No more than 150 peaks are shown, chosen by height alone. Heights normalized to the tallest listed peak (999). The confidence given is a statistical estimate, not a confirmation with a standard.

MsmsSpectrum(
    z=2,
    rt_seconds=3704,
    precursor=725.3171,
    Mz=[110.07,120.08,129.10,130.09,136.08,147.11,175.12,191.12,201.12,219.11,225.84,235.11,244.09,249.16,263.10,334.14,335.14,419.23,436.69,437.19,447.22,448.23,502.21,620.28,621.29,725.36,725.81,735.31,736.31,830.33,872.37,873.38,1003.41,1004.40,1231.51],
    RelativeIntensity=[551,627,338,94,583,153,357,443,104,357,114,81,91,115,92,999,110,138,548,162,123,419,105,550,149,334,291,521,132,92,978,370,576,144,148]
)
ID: AFDLMHDGDC(cam)LR
Chance of being right: 99%
Lower-ranked matches: none found
Modified residues: carbamidomethylation on C10
Molecular formula: C60H92N18O20S2
Theoretical neutral mass: 1448.6177 Da
Share of listed intensity explained: 78%
Cleavages seen: 8 of 11
Protein match: S-(hydroxymethyl)glutathione dehydrogenase (ADH3, D2Y3F4)
Protein positions: 361-372
Species: Solanum lycopersicum
Annotated peaks: 334.14 (b3+); 872.37 (y7+); 120.08 (imm F); 1003.41 (y8+); 110.07 (imm H); 620.28 (y5+); 436.69 (y7++); 735.31 (y6+); 191.12 (a2+); 448.23 (y3+); 873.38 (y7+ 13C); 219.11 (b2+); 175.12 (y1+); 437.19 (y7++ 13C); 621.29 (y5+ 13C); 1231.51 (y10+); 419.23 (a4+); 736.31 (y6+ 13C); 447.22 (b4+); 335.14 (b3+ 13C); 502.21 (y8++); 263.10 (FD internal); 235.11 (FD-CO internal)

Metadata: Material from Solanum lycopersicum was analysed. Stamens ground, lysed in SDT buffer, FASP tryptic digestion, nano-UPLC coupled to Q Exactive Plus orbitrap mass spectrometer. Conditions of this sample: strain: Micro-Tom; material: stamens from 10 mm floral buds. Proteins were proteolysed with trypsin.